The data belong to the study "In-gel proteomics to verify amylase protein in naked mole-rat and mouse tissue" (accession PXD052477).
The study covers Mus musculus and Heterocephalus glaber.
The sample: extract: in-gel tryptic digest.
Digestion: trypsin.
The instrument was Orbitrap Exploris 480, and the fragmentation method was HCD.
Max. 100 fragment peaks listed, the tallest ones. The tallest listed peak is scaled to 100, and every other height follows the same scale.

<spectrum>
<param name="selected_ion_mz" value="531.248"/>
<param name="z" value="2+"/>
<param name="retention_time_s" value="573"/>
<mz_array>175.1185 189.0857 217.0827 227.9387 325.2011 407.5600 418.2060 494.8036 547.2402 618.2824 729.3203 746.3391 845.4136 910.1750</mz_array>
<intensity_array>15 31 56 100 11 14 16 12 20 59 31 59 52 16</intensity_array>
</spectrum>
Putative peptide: SEVQAEQDR
Assignment confidence: high, 99%
Share of listed intensity explained: 69%
Source protein: MICOS complex subunit MIC60 (Immt, A0AAX6P6D9)
Species: Heterocephalus glaber
Precursor neutral mass: 1060.481 Da
Order not shown by the fragments: S1-E2, Q7-D8
Matched peaks: y1 at 175.1185, a2 at 189.0857, b2 at 217.0827, y3 at 418.2060, y4 at 547.2402, y5 at 618.2824, y6-NH3 at 729.3203, y6 at 746.3391, y7 at 845.4136